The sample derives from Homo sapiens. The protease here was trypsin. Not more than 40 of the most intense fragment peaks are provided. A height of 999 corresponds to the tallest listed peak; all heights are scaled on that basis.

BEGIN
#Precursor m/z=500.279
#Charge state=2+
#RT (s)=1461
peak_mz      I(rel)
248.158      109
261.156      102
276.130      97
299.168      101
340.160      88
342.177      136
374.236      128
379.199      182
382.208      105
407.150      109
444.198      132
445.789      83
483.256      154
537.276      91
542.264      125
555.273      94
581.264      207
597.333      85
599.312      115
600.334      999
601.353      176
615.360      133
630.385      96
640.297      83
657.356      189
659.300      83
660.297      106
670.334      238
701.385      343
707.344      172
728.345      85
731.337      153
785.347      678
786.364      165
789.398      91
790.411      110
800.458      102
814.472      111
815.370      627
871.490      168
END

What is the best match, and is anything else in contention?
  (cam)-AGLTPEVQK [85%]
  other [15%]

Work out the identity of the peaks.
b3: 299.168
y3: 374.236
b4-H2O: 382.208
y5: 600.334
y6: 701.385
y7: 814.472
y8: 871.490